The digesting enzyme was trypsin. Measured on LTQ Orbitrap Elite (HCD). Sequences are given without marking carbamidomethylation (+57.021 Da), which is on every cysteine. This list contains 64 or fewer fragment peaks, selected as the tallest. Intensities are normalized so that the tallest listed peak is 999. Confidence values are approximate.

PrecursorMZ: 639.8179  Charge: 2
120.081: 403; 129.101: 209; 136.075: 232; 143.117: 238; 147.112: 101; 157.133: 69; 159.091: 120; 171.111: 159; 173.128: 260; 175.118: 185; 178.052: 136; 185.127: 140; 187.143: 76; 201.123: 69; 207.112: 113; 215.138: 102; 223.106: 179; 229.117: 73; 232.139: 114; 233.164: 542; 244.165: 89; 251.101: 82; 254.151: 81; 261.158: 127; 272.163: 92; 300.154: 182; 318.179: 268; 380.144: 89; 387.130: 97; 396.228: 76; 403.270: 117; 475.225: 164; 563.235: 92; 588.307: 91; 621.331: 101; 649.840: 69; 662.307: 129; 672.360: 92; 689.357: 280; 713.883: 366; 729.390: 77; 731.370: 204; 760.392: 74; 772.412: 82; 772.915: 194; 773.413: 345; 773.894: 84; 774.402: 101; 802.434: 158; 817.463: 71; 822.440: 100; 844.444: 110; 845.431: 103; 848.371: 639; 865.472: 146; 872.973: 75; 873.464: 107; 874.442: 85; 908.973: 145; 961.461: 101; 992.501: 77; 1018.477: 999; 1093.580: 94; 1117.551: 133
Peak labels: y10 (1018.477); y8 (848.371); a2 (233.164); imm(F) (120.081); b3 (318.179); y1 (175.118); int. IGE (300.154); y6 (662.307); b2 (261.158); y2 (232.139); y9 (961.461); y5 (563.235)
Peptide call: FIGIGEVSEDGR, 99%
PTMs: none
Formula: C55H87N15O20
Calculated mass: 1277.6252 Da
Intensity explained: 36%
Bonds covered: 7 of 11
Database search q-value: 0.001
Residues the ladder does not order: F1-I2, G5-E6, S8-D10